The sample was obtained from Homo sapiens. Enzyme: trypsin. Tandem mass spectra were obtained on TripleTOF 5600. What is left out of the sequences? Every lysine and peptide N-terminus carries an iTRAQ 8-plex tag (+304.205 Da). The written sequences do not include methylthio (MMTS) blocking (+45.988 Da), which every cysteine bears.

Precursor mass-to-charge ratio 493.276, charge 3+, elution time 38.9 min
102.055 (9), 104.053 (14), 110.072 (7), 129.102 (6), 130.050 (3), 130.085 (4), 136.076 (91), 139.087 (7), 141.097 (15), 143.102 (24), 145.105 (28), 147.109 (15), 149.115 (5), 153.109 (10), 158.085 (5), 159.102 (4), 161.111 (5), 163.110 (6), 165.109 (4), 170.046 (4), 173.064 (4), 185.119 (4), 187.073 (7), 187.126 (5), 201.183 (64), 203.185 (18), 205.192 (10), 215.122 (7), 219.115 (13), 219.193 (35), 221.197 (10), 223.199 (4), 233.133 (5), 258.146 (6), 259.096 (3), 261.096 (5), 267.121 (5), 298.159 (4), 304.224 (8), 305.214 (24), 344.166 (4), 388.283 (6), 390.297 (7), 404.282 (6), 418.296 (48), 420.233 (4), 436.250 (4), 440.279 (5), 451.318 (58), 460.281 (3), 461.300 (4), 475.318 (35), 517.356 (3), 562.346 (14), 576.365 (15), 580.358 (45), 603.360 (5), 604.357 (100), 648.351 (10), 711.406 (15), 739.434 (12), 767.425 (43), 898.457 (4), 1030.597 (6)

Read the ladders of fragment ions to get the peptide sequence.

From precursor m/z 493.276 and charge 3+, the neutral mass comes to 1476.806 Da.

For the y series, read from the C-terminus and start from water plus a proton (19.018):
y1 451.318: +432.300 = K(+304.21)
y2 580.358: +129.040 = E
y3 711.406: +131.048 = M
From the final y ion to the whole peptide (MH+): 766.41 = a gap, not read here

The b-ion series, read from the N-terminus, with a start of 1.007 (one proton):
b1 418.296: +417.289 = L/I with the terminal +304.21
b2 475.318: +57.022 = G
b3 604.357: +129.039 = E
b4 767.425: +163.068 = Y
b5 898.457: +131.032 = M
How far from the last b ion to MH+ minus water? 561.35 = a gap that may be E + K(+304.21) (this step gives no order)

The sequence assigned to this spectrum is LGEYMEK, and its computed mass is 1476.811 Da. Note that the steps do not separate L from I.

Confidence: almost certain, 99%
Identified fragments:
| m/z | ion |
|---|---|
| 102.055 | E immonium |
| 104.053 | M immonium |
| 136.076 | Y immonium |
| 187.073 | GE internal |
| 305.214 | tag ion |
| 390.297 | a1 |
| 418.296 | b1 |
| 451.318 | y1 |
| 475.318 | b2 |
| 562.346 | y2-H2O |
| 576.365 | a3 |
| 580.358 | y2 |
| 604.357 | b3 |
| 711.406 | y3 |
| 767.425 | b4 |
| 898.457 | b5 |